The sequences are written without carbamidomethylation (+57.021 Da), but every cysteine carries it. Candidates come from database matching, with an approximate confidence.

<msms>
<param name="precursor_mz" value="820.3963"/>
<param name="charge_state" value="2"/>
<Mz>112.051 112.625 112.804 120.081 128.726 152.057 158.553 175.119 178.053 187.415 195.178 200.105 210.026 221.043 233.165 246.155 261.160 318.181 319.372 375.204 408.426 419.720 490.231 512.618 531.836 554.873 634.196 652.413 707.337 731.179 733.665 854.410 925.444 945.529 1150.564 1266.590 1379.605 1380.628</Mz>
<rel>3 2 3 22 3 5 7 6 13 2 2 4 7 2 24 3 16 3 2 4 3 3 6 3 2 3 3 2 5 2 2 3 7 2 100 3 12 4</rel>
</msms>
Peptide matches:
#1 FLNDPQAFNEAFAR - 0.99
Elemental formula: C75H106N20O22 | Error: -0.6 ppm | Matched intensity: 67% | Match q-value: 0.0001 | Protein's organism: Escherichia coli | Stretches of unproven order: F1-L2, P5-Q6, N9-F12
Identified fragments: 1150.564 (y_10), 233.165 (a_2), 120.081 (Imm-F), 261.160 (b_2), 925.444 (y_8), 490.231 (b_4), 175.119 (y_1), 707.337 (y_6), 200.105 (int. QA), 375.204 (b_3), 246.155 (y_2), 854.410 (y_7)

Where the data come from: The sample originates from Escherichia coli. The sample: strain: chi1488 (minicell-producing); material: minicells (cell poles); extract: anti-GFP pull-down of MS2-GFP-bound RNA, on-bead tryptic digest. Peptides were generated by digestion with trypsin. The peptides were measured on Q Exactive Plus. The software merged each recognised isotope cluster into one peak at charge 1.